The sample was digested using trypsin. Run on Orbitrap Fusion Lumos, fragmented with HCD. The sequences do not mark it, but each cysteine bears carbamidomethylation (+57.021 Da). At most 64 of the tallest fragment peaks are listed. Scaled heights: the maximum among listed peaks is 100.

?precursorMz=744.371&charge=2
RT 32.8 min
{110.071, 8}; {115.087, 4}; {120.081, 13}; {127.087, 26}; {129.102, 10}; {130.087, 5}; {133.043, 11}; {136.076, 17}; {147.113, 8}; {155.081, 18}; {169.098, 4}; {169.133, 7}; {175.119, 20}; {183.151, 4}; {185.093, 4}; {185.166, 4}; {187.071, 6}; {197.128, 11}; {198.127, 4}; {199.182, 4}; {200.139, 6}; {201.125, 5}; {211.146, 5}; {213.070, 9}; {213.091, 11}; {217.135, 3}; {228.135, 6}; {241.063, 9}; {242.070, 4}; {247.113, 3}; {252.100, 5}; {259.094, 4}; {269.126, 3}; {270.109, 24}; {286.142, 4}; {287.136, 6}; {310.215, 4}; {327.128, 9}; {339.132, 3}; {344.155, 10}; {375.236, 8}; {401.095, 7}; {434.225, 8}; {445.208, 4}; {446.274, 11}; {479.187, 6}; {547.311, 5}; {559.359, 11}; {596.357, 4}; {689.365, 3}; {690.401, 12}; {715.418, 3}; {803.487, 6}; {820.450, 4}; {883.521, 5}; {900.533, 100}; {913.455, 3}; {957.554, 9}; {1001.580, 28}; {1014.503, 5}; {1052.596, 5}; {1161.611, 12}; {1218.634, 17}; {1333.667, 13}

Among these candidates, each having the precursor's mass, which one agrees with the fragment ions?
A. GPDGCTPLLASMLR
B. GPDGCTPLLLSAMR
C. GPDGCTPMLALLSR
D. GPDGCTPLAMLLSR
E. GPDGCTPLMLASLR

GPDGCTPLMLASLR, choice E.

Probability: 99%
Peak annotations: a(2) (127.087); C(cam) immonium (133.043); b(2) (155.081); y(1) (175.119); internal-PL-CO (183.151); internal-SL (201.125); internal-PL (211.146); b(3)-H2O (252.100); b(3) (270.109); b(4) (327.128); y(3) (375.236); y(4) (446.274); y(5) (559.359); y(6) (690.401); y(7) (803.487); y(8)-NH3 (883.521); y(8) (900.533); y(9) (1001.580); y(10) (1161.611); y(11) (1218.634); y(12) (1333.667)